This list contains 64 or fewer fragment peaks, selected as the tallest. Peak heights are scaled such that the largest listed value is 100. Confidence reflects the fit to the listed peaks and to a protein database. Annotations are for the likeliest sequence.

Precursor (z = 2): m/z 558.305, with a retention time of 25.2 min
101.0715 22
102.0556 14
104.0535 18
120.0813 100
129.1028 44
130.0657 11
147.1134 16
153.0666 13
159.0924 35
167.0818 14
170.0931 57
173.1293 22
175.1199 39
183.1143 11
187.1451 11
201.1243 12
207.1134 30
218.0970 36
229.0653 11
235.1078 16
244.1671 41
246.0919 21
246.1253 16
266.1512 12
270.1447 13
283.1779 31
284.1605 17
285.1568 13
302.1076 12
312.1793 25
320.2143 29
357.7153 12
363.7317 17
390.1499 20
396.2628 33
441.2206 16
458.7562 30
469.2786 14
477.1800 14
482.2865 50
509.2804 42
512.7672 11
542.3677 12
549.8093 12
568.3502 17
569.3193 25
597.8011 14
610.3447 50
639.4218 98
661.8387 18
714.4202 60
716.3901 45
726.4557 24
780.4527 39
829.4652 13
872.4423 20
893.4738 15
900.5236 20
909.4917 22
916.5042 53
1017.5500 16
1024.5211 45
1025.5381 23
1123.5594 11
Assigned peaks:
147.1134: y1
244.1671: y2
542.3677: y5
639.4218: y6
320.2143: y6^2+
726.4557: y7
363.7317: y7^2+
390.1499: b3
477.1800: b4
872.4423: b8
129.1028: y1-H2O
283.1779: int(PGK)
396.2628: int(PGKL)
101.0715: Imm-Q
104.0535: Imm-M
120.0813: Imm-F
Candidate: [Gln->pyro-Glu]-QMFSPGKLPK - almost certain, 99%
Modified residues: cyclisation to pyroglutamate on the N-terminus
Elemental formula: C52H82N12O13S
Intensity explained: 32%
From protein: HD/PDEase domain protein (DEACI_2523, A0A8S0VXF6)
Residues: 83-92
Measured neutral mass: 1114.595 Da
Order taken from the database: Q1-F3, G6-L8
Apparently also in the isolation window: NMESWDEGLQGIHR [z=3] - y1 175.1199, b2 246.0919, y2 312.1793, y4 482.2865, y5 610.3447, y7 780.4527, y8 909.4917, y9 1024.5211

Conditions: This sample is of Acididesulfobacillus acetoxydans origin. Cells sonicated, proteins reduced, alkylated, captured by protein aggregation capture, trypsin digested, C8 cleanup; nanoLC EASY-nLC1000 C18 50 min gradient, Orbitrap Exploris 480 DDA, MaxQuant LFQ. Sample details: strain: DSM 29876; material: cells; medium: anoxic basal medium with glycerol and yeast extract; time: mid-exponential phase; treatment: sulfate as electron acceptor (20 mM sulfate). Digestion was done with trypsin. Tandem mass spectra were obtained on Orbitrap Exploris 480 by means of HCD fragmentation.